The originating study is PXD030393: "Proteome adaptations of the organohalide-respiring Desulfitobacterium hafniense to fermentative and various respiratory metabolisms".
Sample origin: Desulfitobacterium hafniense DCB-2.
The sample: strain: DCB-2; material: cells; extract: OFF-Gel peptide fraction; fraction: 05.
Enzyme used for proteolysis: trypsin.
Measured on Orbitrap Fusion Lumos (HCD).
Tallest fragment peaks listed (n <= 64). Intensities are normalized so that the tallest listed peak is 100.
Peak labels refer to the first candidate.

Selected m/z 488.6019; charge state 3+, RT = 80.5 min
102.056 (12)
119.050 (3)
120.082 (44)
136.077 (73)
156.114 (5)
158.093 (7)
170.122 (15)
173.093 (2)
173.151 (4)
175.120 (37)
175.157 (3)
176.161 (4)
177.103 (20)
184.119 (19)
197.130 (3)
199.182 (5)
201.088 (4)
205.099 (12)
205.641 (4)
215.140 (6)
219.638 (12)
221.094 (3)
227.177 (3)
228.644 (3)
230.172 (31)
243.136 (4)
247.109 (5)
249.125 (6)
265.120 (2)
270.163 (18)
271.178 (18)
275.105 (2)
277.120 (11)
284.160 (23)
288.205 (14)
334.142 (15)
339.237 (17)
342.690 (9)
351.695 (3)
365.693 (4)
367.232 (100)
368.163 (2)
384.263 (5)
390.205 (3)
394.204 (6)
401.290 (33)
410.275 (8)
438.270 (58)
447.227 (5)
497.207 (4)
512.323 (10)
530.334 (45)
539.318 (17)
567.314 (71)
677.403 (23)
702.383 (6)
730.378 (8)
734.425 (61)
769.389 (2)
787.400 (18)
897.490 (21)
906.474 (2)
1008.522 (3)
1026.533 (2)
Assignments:
175.120	y_1+ +R
288.205	y_2+ +L
401.290	y_3+ +I
530.334	y_4+ +E
677.403	y_5+ +F
734.425	y_6+ +G
897.490	y_7+ +Y
1026.533	y_8+ +E
367.232	b_1+ +[TMT6plex]-H
184.119	b_1++
438.270	b_2+ +A
219.638	b_2++
567.314	b_3+ +E
284.160	b_3++
730.378	b_4+ +Y
365.693	b_4++
787.400	b_5+ +G
394.204	b_5++
158.093	y_1-NH3+
271.178	y_2-NH3+
384.263	y_3-NH3+
512.323	y_4-H2O+
1008.522	y_8-H2O+
769.389	b_5-H2O+
339.237	a_1+
410.275	a_2+
539.318	a_3+
702.383	a_4+
173.093	int AE-CO
177.103	int GF-CO
199.182	int IL-CO
201.088	int AE
205.099	int GF
215.140	int EI-CO
221.094	int YG
227.177	int IL
243.136	int EI
249.125	int FE-CO
277.120	int FE
334.142	int GFE
368.163	int YGF
390.205	int FEI
447.227	int GFEI
497.207	int EYGF
102.056	E immonium
120.082	F immonium
136.077	Y immonium
230.172	intact tag
What it could be:
- [TMT6plex]-HAEYGFEILR (prob. 99%)
Modifications: a TMT 6/10/11-plex tag on the N-terminus | Molecular formula: C65[13C]4H103N16[15N]O18 | Calculated mass: 1462.7772 Da | Precursor mass error: +4.6 ppm | Cleavages seen: 9 of 9 | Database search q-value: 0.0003 | Measured neutral mass: 1462.784 Da | Residues the ladder does not order: none